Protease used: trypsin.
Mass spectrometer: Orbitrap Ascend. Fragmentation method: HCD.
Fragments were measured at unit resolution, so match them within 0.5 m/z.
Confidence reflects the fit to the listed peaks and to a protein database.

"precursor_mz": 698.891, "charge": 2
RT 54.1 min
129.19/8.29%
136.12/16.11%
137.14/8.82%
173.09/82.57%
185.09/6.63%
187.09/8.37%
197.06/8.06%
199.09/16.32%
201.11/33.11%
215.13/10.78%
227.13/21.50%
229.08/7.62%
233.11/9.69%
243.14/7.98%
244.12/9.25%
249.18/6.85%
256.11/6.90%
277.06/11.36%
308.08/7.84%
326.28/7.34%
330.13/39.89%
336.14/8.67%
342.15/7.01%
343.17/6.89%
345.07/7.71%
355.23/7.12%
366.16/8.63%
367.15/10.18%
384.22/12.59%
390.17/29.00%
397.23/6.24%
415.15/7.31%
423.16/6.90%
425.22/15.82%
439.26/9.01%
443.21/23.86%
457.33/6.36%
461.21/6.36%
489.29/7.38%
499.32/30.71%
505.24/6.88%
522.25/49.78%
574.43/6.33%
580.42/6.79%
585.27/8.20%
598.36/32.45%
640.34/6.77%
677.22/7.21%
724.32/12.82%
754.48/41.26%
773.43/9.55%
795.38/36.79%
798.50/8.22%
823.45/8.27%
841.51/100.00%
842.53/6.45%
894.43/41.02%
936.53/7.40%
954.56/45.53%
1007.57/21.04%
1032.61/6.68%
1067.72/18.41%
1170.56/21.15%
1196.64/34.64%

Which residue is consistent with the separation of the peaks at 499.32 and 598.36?
Measured gap 99.04 versus residue mass 99.07: a match to valine (V).

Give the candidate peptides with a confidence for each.
1) TVELLSGVVDQTK[+8.0142]	very high

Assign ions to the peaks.
m/z 173.09: a2
m/z 201.11: b2
m/z 256.11: y2
m/z 330.13: b3
m/z 366.16: y3-H2O
m/z 367.15: y3-NH3
m/z 384.22: y3
m/z 415.15: a4
m/z 425.22: b4-H2O
m/z 443.21: b4
m/z 499.32: y4
m/z 580.42: y5-H2O
m/z 598.36: y5
m/z 754.48: y7
m/z 823.45: y8-H2O
m/z 841.51: y8
m/z 842.53: y8 M+1
m/z 936.53: y9-H2O
m/z 954.56: y9
m/z 1067.72: y10
m/z 1196.64: y11

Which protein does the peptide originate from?
Electrogenic aspartate/glutamate antiporter SLC25A13, mitochondrial (SLC25A13, Q9UJS0), residues 57 to 69.

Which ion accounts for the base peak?
Peak m/z 841.51 -> y8: the last 8 residues (SGVVDQTK), charge 1+.

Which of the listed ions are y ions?
y2, y3, y4, y5, y7, y8, y9, y10 and y11.

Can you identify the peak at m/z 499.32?
Peak m/z 499.32 -> y4: the last 4 residues (DQTK), charge 1+.